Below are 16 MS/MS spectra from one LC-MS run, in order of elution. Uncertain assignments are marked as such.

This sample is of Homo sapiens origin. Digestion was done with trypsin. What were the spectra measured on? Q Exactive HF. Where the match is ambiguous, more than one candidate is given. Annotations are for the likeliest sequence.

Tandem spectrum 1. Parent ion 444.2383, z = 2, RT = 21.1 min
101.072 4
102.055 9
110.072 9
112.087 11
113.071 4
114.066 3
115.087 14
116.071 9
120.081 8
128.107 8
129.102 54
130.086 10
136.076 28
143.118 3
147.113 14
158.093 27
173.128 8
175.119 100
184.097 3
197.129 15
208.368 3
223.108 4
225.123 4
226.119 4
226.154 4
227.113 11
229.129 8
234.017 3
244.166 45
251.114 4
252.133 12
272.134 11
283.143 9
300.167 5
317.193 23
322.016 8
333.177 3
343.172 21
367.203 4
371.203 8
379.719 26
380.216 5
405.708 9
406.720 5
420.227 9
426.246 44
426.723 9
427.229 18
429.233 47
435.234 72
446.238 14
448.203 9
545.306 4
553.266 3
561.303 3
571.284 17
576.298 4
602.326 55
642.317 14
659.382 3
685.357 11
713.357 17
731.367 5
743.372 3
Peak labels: 175.119: y1 +R | 317.193: y3 +AA | 446.238: y4 +E | 545.306: y5 +V | 602.326: y6 +G | 379.719: y7++ +R | 343.172: b3 +[Acetyl]-SRG | 571.284: b5 +VE | 642.317: b6 +A | 713.357: b7 +A | 158.093: y1-NH3 | 229.129: y2-NH3 | 300.167: y3-NH3 | 371.203: y7-NH3++ | 102.055: a1 | 435.234: parent-H2O++ | 112.087: imm. R-NH3
Putative IDs: {"[Acetyl]-SRGVEAAR": "high, 85%"}
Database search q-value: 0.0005
Source protein: Glucose-6-phosphate isomerase (GPI, P06744)

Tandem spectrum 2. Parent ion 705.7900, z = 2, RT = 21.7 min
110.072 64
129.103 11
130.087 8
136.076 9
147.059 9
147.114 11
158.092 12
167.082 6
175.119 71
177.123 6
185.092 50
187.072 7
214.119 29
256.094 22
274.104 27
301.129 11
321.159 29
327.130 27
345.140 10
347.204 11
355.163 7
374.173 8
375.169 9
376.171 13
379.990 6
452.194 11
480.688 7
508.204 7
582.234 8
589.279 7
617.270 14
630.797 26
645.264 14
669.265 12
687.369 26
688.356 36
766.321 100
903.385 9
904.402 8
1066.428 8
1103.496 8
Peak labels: 147.114: y1 +K | 321.159: y2 +C[Propionamide] | 582.234: y4 +C[Carbamidomethyl]T | 669.265: y5 +S | 766.321: y6 +P | 903.385: y7 +H | 452.194: y7++ | 1066.428: y8 +Y | 187.072: b2 +AD | 274.104: b3 +S | 345.140: b4 +A | 508.204: b5 +Y | 645.264: b6 +H | 129.103: y1-H2O | 130.087: y1-NH3 | 256.094: b3-H2O | 327.130: b4-H2O | 617.270: a6 | 167.082: internal-PS-H2O | 185.092: internal-PS | 301.129: internal-YH | 110.072: imm. H | 136.076: imm. Y
Putative IDs: {"ADSAYHPSC[Carbamidomethyl]TC[Propionamide]K": "high, 90%"}
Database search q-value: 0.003
Source protein: Choline dehydrogenase, mitochondrial (CHDH, Q8NE62)

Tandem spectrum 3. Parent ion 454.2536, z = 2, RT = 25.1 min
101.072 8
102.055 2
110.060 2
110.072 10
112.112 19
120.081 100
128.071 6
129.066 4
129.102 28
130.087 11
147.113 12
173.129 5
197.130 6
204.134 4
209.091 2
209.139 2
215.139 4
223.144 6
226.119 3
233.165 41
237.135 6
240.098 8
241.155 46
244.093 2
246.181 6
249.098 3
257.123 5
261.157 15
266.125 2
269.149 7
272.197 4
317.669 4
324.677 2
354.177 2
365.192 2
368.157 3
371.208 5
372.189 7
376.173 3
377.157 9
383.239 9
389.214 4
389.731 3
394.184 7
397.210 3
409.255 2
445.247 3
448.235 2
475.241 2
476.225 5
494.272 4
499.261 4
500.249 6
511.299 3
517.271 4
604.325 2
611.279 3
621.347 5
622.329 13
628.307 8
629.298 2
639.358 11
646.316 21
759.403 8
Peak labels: 147.113: y1 +K | 246.181: y2 +V | 383.239: y3 +H | 511.299: y4 +Q | 639.358: y5 +Q | 269.149: b2 +[Delta:H(2)C(2)]-EL | 397.210: b3 +Q | 129.102: y1-H2O | 130.087: y1-NH3 | 494.272: y4-NH3 | 622.329: y5-NH3 | 128.071: a1 | 241.155: a2 | 445.247: parent-H2O++ | 365.192: internal-QHV | 394.184: internal-QQH | 101.072: imm. Q | 102.055: imm. E | 110.072: imm. H
Putative IDs: {"[Delta:H(2)C(2)]-ELQQHVK": "moderate, 65%"}

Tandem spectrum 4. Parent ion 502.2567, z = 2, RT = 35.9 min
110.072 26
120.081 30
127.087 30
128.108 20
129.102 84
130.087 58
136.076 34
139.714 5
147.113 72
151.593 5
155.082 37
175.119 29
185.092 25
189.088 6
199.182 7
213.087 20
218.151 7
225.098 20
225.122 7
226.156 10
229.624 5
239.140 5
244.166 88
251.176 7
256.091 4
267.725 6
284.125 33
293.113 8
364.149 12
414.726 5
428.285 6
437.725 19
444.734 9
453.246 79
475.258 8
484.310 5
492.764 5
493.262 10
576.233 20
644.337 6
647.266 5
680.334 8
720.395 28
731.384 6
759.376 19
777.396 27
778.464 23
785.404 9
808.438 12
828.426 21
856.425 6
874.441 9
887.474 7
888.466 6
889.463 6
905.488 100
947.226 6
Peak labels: 147.113: y1 +K | 244.166: y2 +P | 428.285: y4 +AL | 720.395: y6 +YE | 155.082: b2 +[Delta:H(2)C(2)]-AG | 284.125: b3 +E | 576.233: b5 +YE | 647.266: b6 +A | 129.102: y1-H2O | 130.087: y1-NH3 | 226.156: y2-H2O | 444.734: y8-H2O++ | 127.087: a2 | 493.262: parent-H2O++ | 364.149: internal-YEA | 136.076: imm. Y
Putative IDs: {"[Delta:H(2)C(2)]-AGEYEALPK": "high, 90%"}
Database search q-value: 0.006
Source protein: Formimidoyltransferase-cyclodeaminase (FTCD, O95954)

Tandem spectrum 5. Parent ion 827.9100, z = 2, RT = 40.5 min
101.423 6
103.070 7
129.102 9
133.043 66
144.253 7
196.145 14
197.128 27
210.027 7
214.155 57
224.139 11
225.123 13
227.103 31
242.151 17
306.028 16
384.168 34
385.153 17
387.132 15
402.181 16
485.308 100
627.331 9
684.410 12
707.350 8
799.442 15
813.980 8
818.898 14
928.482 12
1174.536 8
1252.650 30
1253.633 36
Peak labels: 485.308: y5 | 684.410: y7 +AQ | 799.442: y8 +N[Deamidated] | 928.482: y9 +E | 1253.633: y12 +PEV | 627.331: y12++ | 707.350: y13++ +C[Carbamidomethyl] | 242.151: b2 +QI | 402.181: b3 +C[Carbamidomethyl] | 129.102: y1-H2O | 224.139: b2-H2O | 225.123: b2-NH3 | 384.168: b3-H2O | 385.153: b3-NH3 | 214.155: a2 | 818.898: parent-H2O++ | 227.103: internal-PE | 133.043: imm. C(cam)
Putative IDs: {"QIC[Carbamidomethyl]PEVEN[Deamidated]AQPGALK": "high, 90%"}
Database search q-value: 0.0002
Source protein: Medium-chain acyl-CoA ligase ACSF2, mitochondrial (ACSF2, Q96CM8)

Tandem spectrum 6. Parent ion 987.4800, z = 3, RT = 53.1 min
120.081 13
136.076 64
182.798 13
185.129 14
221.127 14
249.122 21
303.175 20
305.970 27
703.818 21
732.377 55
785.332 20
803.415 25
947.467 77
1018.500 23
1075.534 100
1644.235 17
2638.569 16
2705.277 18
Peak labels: 303.175: y3 +AGR | 732.377: y7 | 803.415: y8 +A | 947.467: y10 +GS | 1018.500: y11 +A | 1075.534: y12 +G | 185.129: b2 +AL | 785.332: b15-H2O++ | 136.076: imm. Y
Putative IDs: {"ALASAGSESRDEYSYVVVGAGSAGC[Carbamidomethyl]VLAGR with an M+1 precursor": "low, 60%"}

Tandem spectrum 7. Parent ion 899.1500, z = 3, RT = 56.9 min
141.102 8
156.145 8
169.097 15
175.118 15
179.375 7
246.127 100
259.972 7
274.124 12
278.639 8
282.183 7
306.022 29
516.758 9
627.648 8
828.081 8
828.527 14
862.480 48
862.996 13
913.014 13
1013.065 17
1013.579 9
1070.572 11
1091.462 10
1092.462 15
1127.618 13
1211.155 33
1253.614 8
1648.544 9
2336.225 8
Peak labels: 175.118: y1 +R | 828.527: y7 | 862.480: y15++ | 913.014: y16++ +T | 1013.065: y18++ +SL | 1070.572: y19++ +D | 1211.155: y22++ +PAL | 274.124: b2 +C[Carbamidomethyl]I | 1253.614: b12 | 246.127: a2 | 141.102: internal-PA-CO | 169.097: internal-PA | 282.183: internal-IPA
Putative IDs: {"C[Carbamidomethyl]IPALDSLTPANEDQKIGIEIIKR with an M+1 precursor": "high, 85%"}
Source protein: 60 kDa heat shock protein, mitochondrial (HSPD1, P10809)

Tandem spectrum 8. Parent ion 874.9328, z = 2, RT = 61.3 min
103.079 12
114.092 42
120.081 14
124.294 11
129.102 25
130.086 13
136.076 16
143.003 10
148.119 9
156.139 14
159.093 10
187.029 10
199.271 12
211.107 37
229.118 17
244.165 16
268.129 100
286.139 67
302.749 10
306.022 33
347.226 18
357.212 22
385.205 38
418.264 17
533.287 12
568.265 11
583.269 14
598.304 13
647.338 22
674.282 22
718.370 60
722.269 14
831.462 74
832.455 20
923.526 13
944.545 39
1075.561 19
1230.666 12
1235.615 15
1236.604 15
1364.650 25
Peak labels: 347.226: y3 +TVK | 418.264: y4 +A | 533.287: y5 +D | 647.338: y6 +N | 718.370: y7 +A | 831.462: y8 +I | 944.545: y9 +I | 1075.561: y10 +M | 1235.615: y11 +C[Carbamidomethyl] | 1364.650: y12 +E | 229.118: b2 +[Acetyl]-VS | 286.139: b3 +G | 385.205: b4 +V | 674.282: b6 +EC[Carbamidomethyl] | 129.102: y1-H2O | 130.086: y1-NH3 | 211.107: b2-H2O | 268.129: b3-H2O | 114.092: a1 | 357.212: a4
Putative IDs: {"[Acetyl]-VSGVEC[Carbamidomethyl]MIIANDATVK": "high, 90%"}
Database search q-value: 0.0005
Source protein: Methylcrotonoyl-CoA carboxylase beta chain, mitochondrial (MCCC2, Q9HCC0)

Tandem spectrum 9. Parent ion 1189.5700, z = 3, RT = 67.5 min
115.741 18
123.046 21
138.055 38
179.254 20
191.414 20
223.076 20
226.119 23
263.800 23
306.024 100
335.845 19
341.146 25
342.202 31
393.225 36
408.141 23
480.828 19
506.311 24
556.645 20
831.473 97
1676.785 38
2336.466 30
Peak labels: 393.225: y3 +AFR | 506.311: y4 +I | 831.473: y7 +PDI | 1676.785: y14 | 342.202: b3 +ELV | 341.146: internal-PQD | 408.141: internal-EYD
Putative IDs: {"ELVLAGKDAAAEYDELAEPQDFQDDPDIIAFR with an M+2 precursor": "low, 60%"}

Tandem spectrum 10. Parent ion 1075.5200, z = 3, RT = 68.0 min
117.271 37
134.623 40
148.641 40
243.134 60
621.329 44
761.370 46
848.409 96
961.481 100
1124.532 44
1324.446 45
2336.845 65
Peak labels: 761.370: y7 | 848.409: y8 +S | 961.481: y9 +L | 243.134: b2 +EL | 621.329: y12-H2O++
Putative IDs: {"ELMWNFRELSENSQQAANILSGAC[Carbamidomethyl]GLQR with an M+2 precursor": "very low, 25%", "ELM[Oxidation]WNFRELSENSQQAANVLSGAC[Carbamidomethyl]GLQR": "very low, 20%", "ELMWNFRELSEN[Deamidated]SQQAANILSGAC[Carbamidomethyl]GLQR with an M+1 precursor": "very low, 5%"}

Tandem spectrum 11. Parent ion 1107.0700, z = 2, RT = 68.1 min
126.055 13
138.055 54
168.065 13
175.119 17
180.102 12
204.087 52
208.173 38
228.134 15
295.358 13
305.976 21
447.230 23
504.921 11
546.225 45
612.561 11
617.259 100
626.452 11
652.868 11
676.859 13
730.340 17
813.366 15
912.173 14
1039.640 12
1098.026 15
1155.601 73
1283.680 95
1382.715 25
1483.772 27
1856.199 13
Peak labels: 175.119: y1 +R | 447.230: y5 | 1155.601: y12 | 1283.680: y14 +GA | 1382.715: y15 +V | 1483.772: y16 +T | 546.225: b4 | 617.259: b5 +A | 730.340: b6 +I | 813.366: b7-H2O | 228.134: internal-LN
Putative IDs: {"[Acetyl]-IM[Oxidation]DQAITVGAPVIGLNDSGGAR": "low, 40%"}

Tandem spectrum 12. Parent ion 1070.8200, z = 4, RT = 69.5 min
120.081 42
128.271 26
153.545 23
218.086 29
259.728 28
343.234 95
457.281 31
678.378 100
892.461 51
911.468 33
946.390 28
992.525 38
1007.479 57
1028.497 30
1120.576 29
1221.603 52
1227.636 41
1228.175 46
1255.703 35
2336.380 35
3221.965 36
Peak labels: 343.234: y3 +PVK | 457.281: y4 +N | 892.461: y8 | 1007.479: y9 +D | 1120.576: y10 +L | 1221.603: y11 +T | 678.378: b6 | 120.081: imm. F
Putative IDs: {"TKSTFLPPLPTSVQNLAHPPEVVLTDFQTLDGSQYNPVK with an M+1 precursor": "very low, 30%", "TKSTFLPPLPTSVQN[Deamidated]LAHPPEVVLTDFQTLDGSQYNPVK": "very low, 20%", "TKSTFLPPLPTSVQ[Deamidated]NLAHPPEVVLTDFQTLDGSQYNPVK": "very low, 5%"}

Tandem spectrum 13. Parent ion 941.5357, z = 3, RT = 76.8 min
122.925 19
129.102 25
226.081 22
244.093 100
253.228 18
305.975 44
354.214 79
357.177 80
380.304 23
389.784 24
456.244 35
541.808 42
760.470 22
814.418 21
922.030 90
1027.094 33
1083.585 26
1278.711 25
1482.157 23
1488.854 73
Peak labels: 541.808: y10++ | 1278.711: y12 +PV | 1488.854: y14 +PL | 244.093: b2 +[Acetyl]-SN | 357.177: b3 +L | 456.244: b4 +V | 226.081: b2-H2O | 354.214: internal-PGAK
Putative IDs: {"[Acetyl]-SNLVISDPIPGAKPLPVPPELAPFVGR": "low, 40%"}

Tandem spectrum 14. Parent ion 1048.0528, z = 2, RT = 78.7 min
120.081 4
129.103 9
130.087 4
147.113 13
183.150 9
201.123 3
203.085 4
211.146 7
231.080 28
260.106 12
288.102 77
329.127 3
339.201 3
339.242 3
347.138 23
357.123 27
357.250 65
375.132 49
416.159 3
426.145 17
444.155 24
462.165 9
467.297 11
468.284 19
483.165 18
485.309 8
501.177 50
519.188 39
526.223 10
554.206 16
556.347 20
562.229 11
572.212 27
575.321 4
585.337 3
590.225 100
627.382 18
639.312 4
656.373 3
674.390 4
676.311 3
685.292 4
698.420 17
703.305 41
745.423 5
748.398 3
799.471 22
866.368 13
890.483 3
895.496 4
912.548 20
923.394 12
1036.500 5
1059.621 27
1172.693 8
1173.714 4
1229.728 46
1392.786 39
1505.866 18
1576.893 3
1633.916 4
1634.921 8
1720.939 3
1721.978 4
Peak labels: 147.113: y1 +K | 357.250: y3 +PL | 485.309: y4 +Q | 556.347: y5 +A | 627.382: y6 +A | 698.420: y7 +A | 799.471: y8 +T | 912.548: y9 +L | 1059.621: y10 +F | 1172.693: y11 +L | 1229.728: y12 +G | 1392.786: y13 +Y | 1505.866: y14 +L | 1576.893: y15 +A | 1633.916: y16 +G | 231.080: b2 +[Delta:H(2)C(2)]-M[Oxidation]G | 288.102: b3 +G | 375.132: b4 +S | 462.165: b5 +S | 519.188: b6 +G | 590.225: b7 +A | 703.305: b8 +L | 866.368: b9 +Y | 923.394: b10 +G | 129.103: y1-H2O | 130.087: y1-NH3 | 339.242: y3-H2O | 467.297: y4-H2O | 468.284: y4-NH3 | 895.496: y18-H2O++ | 357.123: b4-H2O | 444.155: b5-H2O | 501.177: b6-H2O | 526.223: b7-CH4SO | 572.212: b7-H2O | 639.312: b8-CH4SO | 685.292: b8-H2O | 203.085: a2 | 260.106: a3 | 347.138: a4 | 562.229: a7 | 183.150: internal-PL-CO | 211.146: internal-PL | 339.201: internal-QPL | 120.081: imm. F
Putative IDs: {"[Delta:H(2)C(2)]-M[Oxidation]GGSSGALYGLFLTAAAQPLK": "high, 90%"}
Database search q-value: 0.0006
Source protein: Triokinase/FMN cyclase (TKFC, Q3LXA3)

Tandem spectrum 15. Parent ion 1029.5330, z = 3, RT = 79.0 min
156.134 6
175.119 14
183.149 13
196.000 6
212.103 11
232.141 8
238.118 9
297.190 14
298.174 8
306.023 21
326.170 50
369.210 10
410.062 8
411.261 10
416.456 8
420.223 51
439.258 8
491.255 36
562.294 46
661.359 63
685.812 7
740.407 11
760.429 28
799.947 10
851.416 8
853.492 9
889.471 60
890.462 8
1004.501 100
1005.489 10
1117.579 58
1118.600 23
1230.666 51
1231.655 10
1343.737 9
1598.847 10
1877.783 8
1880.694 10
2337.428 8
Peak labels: 175.119: y1 +R | 232.141: y2 +G | 1118.600: y22++ | 760.429: y15-NH3++ | 1230.666: y25-NH3++ | 238.118: b3-H2O
Putative IDs: {"PASPC[Carbamidomethyl]PSPGPGHTLPPKPPSPRGTTASPKGR": "very low, 35%"}

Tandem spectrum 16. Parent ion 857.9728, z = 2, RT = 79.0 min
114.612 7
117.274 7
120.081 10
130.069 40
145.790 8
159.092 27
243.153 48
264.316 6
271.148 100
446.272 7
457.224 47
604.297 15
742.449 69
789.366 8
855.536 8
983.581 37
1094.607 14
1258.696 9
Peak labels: 742.449: y8 | 855.536: y9 +I | 983.581: y11 +GA | 1258.696: y13 +FQ | 271.148: b2 +[Delta:H(2)C(2)]-ML | 457.224: b3 +W | 604.297: b4 +F | 789.366: b6 +QG | 1094.607: y12-NH3 | 130.069: a1 | 243.153: a2 | 120.081: imm. F | 159.092: imm. W
Putative IDs: {"[Delta:H(2)C(2)]-MLWFQGAIPAAIATAK": "low, 40%"}